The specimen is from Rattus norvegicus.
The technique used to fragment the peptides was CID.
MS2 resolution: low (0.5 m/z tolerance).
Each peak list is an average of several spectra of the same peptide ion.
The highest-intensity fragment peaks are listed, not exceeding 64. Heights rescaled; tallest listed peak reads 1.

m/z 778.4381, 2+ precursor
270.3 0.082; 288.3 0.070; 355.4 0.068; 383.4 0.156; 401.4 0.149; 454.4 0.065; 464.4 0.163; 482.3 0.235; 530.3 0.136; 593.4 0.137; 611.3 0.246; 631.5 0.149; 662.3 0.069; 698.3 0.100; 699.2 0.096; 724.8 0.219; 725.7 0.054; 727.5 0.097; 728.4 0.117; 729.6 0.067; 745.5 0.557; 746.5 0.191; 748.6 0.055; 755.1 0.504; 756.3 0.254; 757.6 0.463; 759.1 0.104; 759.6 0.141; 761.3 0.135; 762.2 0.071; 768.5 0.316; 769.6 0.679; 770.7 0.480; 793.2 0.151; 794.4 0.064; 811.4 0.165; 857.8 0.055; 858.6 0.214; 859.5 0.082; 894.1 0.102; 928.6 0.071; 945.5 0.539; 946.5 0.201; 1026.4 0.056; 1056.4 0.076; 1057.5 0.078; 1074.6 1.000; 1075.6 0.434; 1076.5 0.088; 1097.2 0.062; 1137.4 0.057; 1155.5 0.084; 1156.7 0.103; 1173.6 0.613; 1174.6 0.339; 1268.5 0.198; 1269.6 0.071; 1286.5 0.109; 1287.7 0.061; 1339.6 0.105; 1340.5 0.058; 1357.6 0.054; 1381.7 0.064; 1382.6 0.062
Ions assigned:
1074.6,y9
769.6,precursor-H2O^2
1173.6,y10
745.5,y6
945.5,y8
1075.6,y9 M+1
1174.6,y10 M+1
611.3,b6
482.3,b5
858.6,y7
946.5,y8 M+1
1268.5,b12
746.5,y6 M+1
811.4,b8
464.4,b5-H2O or y8-H2O^2
383.4,b4 or y3-H2O
401.4,y3
631.5,y5
593.4,b6-H2O
530.3,y4
728.4,y6-NH3 or y13^2
1286.5,y11
1156.7,y10-NH3
698.3,b7
727.5,y6-H2O
1155.5,b11
859.5,y7 M+1
270.3,b3 or y2-H2O
1057.5,y9-NH3
1056.4,y9-H2O
928.6,y8-NH3
1269.6,b12 M+1
288.3,y2
355.4,a4
454.4,a5
1381.7,b13
1382.6,b13 M+1
1287.7,y11 M+1
1137.4,b11-H2O
1026.4,b10
1357.6,y12
Call: TPALVESLNTEILR (confidence 99%)
Modified residues: none
Calculated monoisotopic mass: 1554.8617 Da
Share of listed intensity explained: 69%
Cleavages seen: 12 of 13
Residues whose order the peaks leave open: T1-P2